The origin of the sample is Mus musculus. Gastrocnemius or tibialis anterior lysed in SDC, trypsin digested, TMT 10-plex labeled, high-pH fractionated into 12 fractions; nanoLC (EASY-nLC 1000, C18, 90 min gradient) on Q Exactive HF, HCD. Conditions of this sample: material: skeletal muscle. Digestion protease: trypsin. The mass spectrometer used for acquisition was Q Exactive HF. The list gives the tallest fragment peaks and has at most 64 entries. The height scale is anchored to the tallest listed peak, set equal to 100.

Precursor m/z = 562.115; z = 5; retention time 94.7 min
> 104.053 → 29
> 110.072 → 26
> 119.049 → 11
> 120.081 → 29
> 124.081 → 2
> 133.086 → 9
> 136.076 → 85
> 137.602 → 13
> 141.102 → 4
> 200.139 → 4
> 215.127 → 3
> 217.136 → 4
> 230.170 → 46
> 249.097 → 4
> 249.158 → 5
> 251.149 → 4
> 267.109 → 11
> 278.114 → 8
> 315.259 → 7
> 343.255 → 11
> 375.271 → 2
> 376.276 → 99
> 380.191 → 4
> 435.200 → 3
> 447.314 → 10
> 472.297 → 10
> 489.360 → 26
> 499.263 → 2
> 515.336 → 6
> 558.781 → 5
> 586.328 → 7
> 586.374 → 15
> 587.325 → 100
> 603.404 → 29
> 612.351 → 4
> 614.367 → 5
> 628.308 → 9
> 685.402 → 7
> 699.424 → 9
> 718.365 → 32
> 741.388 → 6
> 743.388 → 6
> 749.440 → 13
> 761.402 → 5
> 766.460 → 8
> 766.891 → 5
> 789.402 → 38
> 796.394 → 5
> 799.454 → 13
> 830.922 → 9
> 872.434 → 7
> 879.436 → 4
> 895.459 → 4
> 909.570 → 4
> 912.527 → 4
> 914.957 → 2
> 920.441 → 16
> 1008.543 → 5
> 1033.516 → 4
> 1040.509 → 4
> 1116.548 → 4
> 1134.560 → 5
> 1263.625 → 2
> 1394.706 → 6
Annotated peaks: 376.276 (y1); 489.360 (y2); 603.404 (y3); 766.460 (y4); 343.255 (b1); 472.297 (b2); 587.325 (b3); 718.365 (b4); 789.402 (b5); 920.441 (b6); 1033.516 (b7); 830.922 (b12 2+); 879.436 (b13 2+); 914.957 (b14 2+); 586.374 (y3-NH3); 749.440 (y4-NH3); 1263.625 (b9-H2O); 315.259 (a1); 761.402 (a5); 249.097 (internal HE-H2O); 251.149 (internal LH); 267.109 (internal HE); 278.114 (internal YN); 380.191 (internal LHE); 435.200 (internal HEPA); 499.263 (internal TFLH); 104.053 (Imm-M); 110.072 (Imm-H); 120.081 (Imm-F); 136.076 (Imm-Y); 230.170 (intact tag)
Assignment: [TMT6plex]-IEDMAMLTFLHEPAVLYNLK[TMT6plex]
Posterior probability: 99%
Modified residues: a TMT 6/10/11-plex tag on the N-terminus and a TMT 6/10/11-plex tag on K20
Formula: C124[13C]8H210N26[15N]2O34S2
Share of listed intensity explained: 77%
Bonds covered: 14 of 19
Neutral mass: 2805.539 Da
Order not fixed by the main ion series: T8-E12, V15-L16